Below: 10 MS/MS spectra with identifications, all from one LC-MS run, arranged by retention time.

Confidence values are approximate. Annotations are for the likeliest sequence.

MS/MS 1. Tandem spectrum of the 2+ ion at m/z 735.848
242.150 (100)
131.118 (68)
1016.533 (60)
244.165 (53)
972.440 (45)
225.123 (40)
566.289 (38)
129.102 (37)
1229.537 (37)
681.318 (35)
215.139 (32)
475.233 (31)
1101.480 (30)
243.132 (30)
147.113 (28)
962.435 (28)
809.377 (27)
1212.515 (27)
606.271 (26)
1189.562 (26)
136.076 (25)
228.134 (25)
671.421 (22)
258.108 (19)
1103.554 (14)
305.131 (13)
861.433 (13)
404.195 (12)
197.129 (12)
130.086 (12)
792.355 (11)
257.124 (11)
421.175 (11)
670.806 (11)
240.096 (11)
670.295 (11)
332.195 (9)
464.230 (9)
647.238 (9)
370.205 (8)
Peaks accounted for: 147.113 (y1 +K), 566.289 (y4 +YQQ), 681.318 (y5 +D), 809.377 (y6 +Q), 972.440 (y7 +Y), 1101.480 (y8 +E), 1229.537 (y9 +Q), 242.150 (b2 +LQ), 370.205 (b3 +Q), 129.102 (y1-18), 130.086 (y1-17), 792.355 (y6-17), 1212.515 (y9-17), 606.271 (y9-18^2+), 670.295 (y10-18^2+), 225.123 (b2-17), 240.096 (internal-QE-18), 257.124 (internal-QQ), 258.108 (internal-QE), 136.076 (Y immonium)
ID: LQQEYQDYQQK
Certainty: 0.99
Other candidates: none
Calculated monoisotopic mass: 1469.6787 Da; Matched intensity: 54%; Bonds covered: 7 of 10

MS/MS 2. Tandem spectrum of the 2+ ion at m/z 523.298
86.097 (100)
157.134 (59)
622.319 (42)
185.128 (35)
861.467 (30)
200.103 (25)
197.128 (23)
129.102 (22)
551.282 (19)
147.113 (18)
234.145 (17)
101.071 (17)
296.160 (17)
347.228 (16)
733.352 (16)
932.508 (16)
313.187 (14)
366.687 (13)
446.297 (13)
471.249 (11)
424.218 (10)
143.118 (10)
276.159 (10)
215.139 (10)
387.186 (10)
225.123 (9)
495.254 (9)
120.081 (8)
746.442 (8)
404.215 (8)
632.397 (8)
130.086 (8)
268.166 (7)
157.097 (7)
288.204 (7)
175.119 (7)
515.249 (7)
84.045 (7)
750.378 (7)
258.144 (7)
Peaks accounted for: 147.113 (y1 +K), 234.145 (y2 +S), 347.228 (y3 +L), 446.297 (y4 +V), 632.397 (y6 +SV), 746.442 (y7 +N), 861.467 (y8 +D), 932.508 (y9 +A), 185.128 (b2 +LA), 129.102 (y1-18), 130.086 (y1-17), 157.134 (a2), 86.097 (L/I immonium)
ID: LADNSVVLSK
Certainty: 0.99
Other candidates: none
Calculated monoisotopic mass: 1044.5815 Da; Matched intensity: 51%; Bonds covered: 8 of 9

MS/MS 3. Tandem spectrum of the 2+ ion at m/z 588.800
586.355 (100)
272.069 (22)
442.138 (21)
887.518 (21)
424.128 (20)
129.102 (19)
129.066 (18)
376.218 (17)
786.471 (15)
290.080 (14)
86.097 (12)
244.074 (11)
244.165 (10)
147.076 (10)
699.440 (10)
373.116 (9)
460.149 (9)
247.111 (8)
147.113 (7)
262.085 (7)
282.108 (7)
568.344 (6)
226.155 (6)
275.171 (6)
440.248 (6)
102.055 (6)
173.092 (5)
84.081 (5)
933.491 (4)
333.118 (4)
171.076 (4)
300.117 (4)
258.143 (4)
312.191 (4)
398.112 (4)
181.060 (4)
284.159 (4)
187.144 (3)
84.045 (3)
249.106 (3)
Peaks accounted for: 147.113 (y1 +K), 275.171 (y2 +Q), 376.218 (y3 +T), 586.355 (y5 +PL), 699.440 (y6 +I), 786.471 (y7 +S), 887.518 (y8 +T), 290.080 (b2 +EC[Carbamidomethyl]), 129.102 (y1-18), 258.143 (y2-17), 568.344 (y5-18), 272.069 (b2-18), 373.116 (b3-18), 460.149 (b4-18), 102.055 (a1), 262.085 (a2), 312.191 (internal-PLT), 440.248 (internal-PLTQ), 84.045 (E-18 immonium), 84.081 (K-17 immonium), 86.097 (L/I immonium)
ID: EC[Carbamidomethyl]TSIPLTQK
Certainty: 0.99
Other candidates: none
Calculated monoisotopic mass: 1175.5856 Da; Matched intensity: 66%; Bonds covered: 7 of 9

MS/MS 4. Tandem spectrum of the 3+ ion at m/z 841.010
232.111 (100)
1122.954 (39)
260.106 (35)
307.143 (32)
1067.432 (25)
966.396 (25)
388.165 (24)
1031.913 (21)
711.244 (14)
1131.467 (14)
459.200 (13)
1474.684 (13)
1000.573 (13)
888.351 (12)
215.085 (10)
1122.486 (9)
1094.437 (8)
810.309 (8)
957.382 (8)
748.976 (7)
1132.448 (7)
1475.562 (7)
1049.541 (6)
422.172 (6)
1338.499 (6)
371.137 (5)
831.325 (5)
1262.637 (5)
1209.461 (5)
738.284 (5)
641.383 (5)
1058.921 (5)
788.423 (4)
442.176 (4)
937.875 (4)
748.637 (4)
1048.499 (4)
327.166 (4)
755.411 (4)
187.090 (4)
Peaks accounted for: 307.143 (y2 +C[Carbamidomethyl]K), 422.172 (y3 +D), 711.244 (y5 +C[Carbamidomethyl]E), 810.309 (y6 +V), 957.382 (y7 +F), 1094.437 (y8 +H), 1209.461 (y9 +D), 1338.499 (y10 +E), 1475.562 (y11 +H), 738.284 (y11^2+), 831.325 (y12^2+ +W), 888.351 (y13^2+ +N), 937.875 (y14^2+ +V), 966.396 (y15^2+ +G), 1031.913 (y16^2+ +M), 1067.432 (y17^2+ +A), 1131.467 (y18^2+ +Q), 260.106 (b2 +C[Carbamidomethyl]V), 388.165 (b3 +Q), 459.200 (b4 +A), 1058.921 (y17-17^2+), 1122.954 (y18-17^2+), 371.137 (b3-17), 442.176 (b4-17), 232.111 (a2)
ID: C[Carbamidomethyl]VQAMGVNWHEDHFVC[Carbamidomethyl]EDC[Carbamidomethyl]K
Certainty: 0.99
Other candidates: none
Calculated monoisotopic mass: 2520.0079 Da; Matched intensity: 81%; Bonds covered: 16 of 19

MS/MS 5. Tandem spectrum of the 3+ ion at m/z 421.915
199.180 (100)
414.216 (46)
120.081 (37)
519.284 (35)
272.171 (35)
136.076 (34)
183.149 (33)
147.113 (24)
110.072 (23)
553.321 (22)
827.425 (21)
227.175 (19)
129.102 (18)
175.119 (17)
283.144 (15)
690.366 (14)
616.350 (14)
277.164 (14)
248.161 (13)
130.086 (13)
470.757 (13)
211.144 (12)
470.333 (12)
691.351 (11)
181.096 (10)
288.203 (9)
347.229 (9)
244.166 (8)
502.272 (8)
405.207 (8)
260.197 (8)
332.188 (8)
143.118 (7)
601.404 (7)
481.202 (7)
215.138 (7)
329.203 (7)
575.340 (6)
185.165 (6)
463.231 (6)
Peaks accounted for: 147.113 (y1 +K), 248.161 (y2 +T), 347.229 (y3 +V), 575.340 (y5 +ID), 690.366 (y6 +D), 827.425 (y7 +H), 414.216 (y7^2+), 470.757 (y8^2+ +L), 519.284 (y9^2+ +P), 227.175 (b2 +LI), 129.102 (y1-18), 130.086 (y1-17), 405.207 (y7-18^2+), 199.180 (a2), 183.149 (internal-IP-28), 211.144 (internal-IP), 463.231 (internal-PLHD), 481.202 (internal-HDID), 110.072 (H immonium)
ID: LIPLHDIDVTK
Certainty: 0.99
Other candidates: none
Calculated monoisotopic mass: 1262.7234 Da; Matched intensity: 59%; Bonds covered: 8 of 10

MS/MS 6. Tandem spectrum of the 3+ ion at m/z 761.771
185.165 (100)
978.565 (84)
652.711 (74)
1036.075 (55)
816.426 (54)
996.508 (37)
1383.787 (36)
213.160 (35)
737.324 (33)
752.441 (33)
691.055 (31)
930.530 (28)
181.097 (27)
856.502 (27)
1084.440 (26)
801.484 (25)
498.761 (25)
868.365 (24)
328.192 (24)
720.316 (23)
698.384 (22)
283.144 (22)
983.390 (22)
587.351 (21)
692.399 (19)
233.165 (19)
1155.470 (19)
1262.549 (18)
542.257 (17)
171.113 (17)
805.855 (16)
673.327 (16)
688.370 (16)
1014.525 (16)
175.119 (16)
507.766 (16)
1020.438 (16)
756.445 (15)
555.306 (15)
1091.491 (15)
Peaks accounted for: 587.351 (y5), 801.484 (y7 +TI), 930.530 (y8 +E), 1383.787 (y12), 692.399 (y12^2+), 756.445 (y13^2+ +K), 856.502 (y15^2+ +TV), 978.565 (y17^2+ +PF), 652.711 (y17^3+), 1036.075 (y18^2+ +D), 691.055 (y18^3+), 213.160 (b2 +VI), 328.192 (b3 +D), 185.165 (a2)
ID: VIDPFTVKPIDKETIVNNIK
Certainty: 0.90
Other candidates: none
Calculated monoisotopic mass: 2282.2886 Da; Matched intensity: 50%; Bonds covered: 8 of 19

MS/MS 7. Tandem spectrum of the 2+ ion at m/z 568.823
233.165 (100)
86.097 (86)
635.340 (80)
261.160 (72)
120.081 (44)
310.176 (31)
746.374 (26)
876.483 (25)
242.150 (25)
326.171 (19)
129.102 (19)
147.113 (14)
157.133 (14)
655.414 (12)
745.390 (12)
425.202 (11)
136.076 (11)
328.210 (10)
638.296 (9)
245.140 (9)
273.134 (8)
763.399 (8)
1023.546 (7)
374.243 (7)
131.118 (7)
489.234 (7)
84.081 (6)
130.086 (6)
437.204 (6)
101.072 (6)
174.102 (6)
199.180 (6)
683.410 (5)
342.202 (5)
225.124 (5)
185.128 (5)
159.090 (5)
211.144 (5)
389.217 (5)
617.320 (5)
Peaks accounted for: 147.113 (y1 +K), 310.176 (y2 +Y), 425.202 (y3 +D), 635.340 (y5 +PL), 763.399 (y6 +Q), 876.483 (y7 +I), 1023.546 (y8 +F), 261.160 (b2 +LF), 374.243 (b3 +I), 129.102 (y1-18), 130.086 (y1-17), 745.390 (y6-18), 746.374 (y6-17), 233.165 (a2), 211.144 (internal-PL), 242.150 (internal-IQ), 326.171 (internal-PLD), 389.217 (internal-FIQ), 489.234 (internal-PLDY), 84.081 (K-17 immonium), 86.097 (L/I immonium), 101.072 (Q immonium), 120.081 (F immonium), 136.076 (Y immonium)
ID: LFIQPLDYK
Certainty: 0.99
Other candidates: none
Calculated monoisotopic mass: 1135.6277 Da; Matched intensity: 84%; Bonds covered: 7 of 8

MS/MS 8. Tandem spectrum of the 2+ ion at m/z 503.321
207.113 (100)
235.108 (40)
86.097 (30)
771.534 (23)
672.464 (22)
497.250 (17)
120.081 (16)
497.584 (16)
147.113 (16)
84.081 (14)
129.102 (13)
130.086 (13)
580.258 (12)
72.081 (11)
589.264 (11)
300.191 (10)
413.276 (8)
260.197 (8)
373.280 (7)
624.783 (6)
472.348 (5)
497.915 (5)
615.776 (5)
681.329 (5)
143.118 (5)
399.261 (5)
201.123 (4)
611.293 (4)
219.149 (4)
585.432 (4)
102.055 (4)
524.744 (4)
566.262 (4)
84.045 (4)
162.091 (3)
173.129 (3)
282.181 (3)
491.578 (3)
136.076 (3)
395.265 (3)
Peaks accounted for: 147.113 (y1 +K), 260.197 (y2 +L), 373.280 (y3 +L), 472.348 (y4 +V), 585.432 (y5 +I), 672.464 (y6 +S), 771.534 (y7 +V), 235.108 (b2 +SF), 129.102 (y1-18), 130.086 (y1-17), 207.113 (a2), 173.129 (internal-SI-28), 201.123 (internal-SI), 282.181 (internal-VSI-18), 300.191 (internal-VSI), 399.261 (internal-VSIV), 413.276 (internal-SIVL), 72.081 (V immonium), 84.081 (K-17 immonium), 86.097 (L/I immonium), 120.081 (F immonium)
ID: SFVSIVLLK
Certainty: 0.99
Other candidates: none
Calculated monoisotopic mass: 1004.6270 Da; Matched intensity: 75%; Bonds covered: 7 of 8

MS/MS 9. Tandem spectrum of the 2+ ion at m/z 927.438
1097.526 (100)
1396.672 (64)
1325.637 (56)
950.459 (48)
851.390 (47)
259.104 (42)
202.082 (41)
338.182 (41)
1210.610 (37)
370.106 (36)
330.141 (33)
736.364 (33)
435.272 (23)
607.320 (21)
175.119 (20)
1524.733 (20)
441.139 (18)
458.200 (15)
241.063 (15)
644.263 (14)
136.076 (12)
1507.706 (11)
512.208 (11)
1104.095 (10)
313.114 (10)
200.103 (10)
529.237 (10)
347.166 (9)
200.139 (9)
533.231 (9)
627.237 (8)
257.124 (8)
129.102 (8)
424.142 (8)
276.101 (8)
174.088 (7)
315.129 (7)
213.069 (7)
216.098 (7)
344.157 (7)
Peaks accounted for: 175.119 (y1 +R), 435.272 (y3 +FI), 607.320 (y5 +GD), 736.364 (y6 +E), 851.390 (y7 +D), 950.459 (y8 +V), 1097.526 (y9 +F), 1210.610 (y10 +I), 1325.637 (y11 +D), 1396.672 (y12 +A), 1524.733 (y13 +Q), 202.082 (b2 +NS), 259.104 (b3 +G), 330.141 (b4 +A), 458.200 (b5 +Q), 529.237 (b6 +A), 644.263 (b7 +D), 1507.706 (y13-17), 313.114 (b4-17), 512.208 (b6-17), 627.237 (b7-17), 174.088 (a2), 200.103 (internal-AQ), 216.098 (internal-SGA), 257.124 (internal-GAQ), 315.129 (internal-QAD), 344.157 (internal-SGAQ)
ID: NSGAQADIFVDEGDFIR
Certainty: 0.99
Other candidates: none
Calculated monoisotopic mass: 1852.8592 Da; Matched intensity: 79%; Bonds covered: 13 of 16

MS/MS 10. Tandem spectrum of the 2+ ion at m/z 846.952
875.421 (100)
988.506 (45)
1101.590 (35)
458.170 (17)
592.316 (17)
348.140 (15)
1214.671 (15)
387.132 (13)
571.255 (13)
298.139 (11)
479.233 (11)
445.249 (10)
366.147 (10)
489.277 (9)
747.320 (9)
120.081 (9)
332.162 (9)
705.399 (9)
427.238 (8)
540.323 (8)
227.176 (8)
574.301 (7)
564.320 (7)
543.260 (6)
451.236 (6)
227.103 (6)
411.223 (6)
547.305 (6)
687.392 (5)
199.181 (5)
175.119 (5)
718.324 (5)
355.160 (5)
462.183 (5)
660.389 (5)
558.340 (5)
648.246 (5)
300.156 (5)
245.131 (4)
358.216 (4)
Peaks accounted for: 175.119 (y1 +R), 489.277 (y4 +TNV), 875.421 (y8), 988.506 (y9 +L), 1101.590 (y10 +I), 1214.671 (y11 +L), 366.147 (b3 +FSM), 479.233 (b4 +L), 592.316 (b5 +L), 705.399 (b6 +I), 348.140 (b3-18), 574.301 (b5-18), 687.392 (b6-18), 451.236 (a4), 564.320 (a5), 199.181 (internal-LL-28), 227.176 (internal-LL), 245.131 (internal-ML), 332.162 (internal-SML), 358.216 (internal-MLL), 445.249 (internal-SMLL), 120.081 (F immonium)
ID: FSMLLILPSSDTNVR
Certainty: 0.99
Other candidates: none
Calculated monoisotopic mass: 1691.8916 Da; Matched intensity: 72%; Bonds covered: 7 of 14

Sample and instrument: The analysed material came from Psylliodes chrysocephalus. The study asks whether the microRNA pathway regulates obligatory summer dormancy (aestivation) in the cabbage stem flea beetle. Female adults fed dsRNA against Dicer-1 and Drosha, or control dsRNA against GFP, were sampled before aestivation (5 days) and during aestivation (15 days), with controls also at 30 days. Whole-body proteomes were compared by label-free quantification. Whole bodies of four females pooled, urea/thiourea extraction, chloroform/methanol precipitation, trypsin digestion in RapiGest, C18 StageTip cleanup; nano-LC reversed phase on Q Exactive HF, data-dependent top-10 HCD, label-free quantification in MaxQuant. Enzymatic digestion was performed using trypsin. Peptide fragmentation: HCD.